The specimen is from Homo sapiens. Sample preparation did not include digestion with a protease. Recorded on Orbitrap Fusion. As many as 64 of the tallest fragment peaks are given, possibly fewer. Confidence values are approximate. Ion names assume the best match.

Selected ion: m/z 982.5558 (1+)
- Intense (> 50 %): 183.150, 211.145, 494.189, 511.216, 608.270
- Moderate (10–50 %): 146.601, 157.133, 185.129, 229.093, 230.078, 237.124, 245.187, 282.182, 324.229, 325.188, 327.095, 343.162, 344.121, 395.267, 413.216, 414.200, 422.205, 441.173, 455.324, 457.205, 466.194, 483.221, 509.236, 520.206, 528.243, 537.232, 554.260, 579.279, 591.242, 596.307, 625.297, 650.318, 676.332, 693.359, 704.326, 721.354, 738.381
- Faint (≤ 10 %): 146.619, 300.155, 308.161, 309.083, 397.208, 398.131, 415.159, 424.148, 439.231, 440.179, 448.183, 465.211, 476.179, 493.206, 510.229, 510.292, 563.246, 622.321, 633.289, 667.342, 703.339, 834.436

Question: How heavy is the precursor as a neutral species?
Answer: First m/z − 1.00728, then × 1: 981.549 Da.

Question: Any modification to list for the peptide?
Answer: None to report.

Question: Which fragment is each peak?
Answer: y2 +LL = 245.187, y4 +PL = 455.324, b2 +AL = 185.129, b3 +D = 300.155, b4 +N = 414.200, b5 +N = 528.243, b6 +P = 625.297, b7 +L = 738.381, b5-H2O = 510.229, b5-NH3 = 511.216, b6-NH3 = 608.270, b7-NH3 = 721.354, b8-NH3 = 834.436, a2 = 157.133, int(PLL) = 324.229, int(NPL) = 325.188, int(LDN) = 343.162, int(DNN) = 344.121, int(NNPL) = 439.231, int(DNNP) = 441.173, int(LDNN) = 457.205

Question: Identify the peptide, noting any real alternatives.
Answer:
- ALDNNPLLL, probability 0.99

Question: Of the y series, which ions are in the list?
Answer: y2 and y4.

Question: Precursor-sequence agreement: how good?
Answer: The calculated m/z is 982.5568, so the error is -1.0 ppm.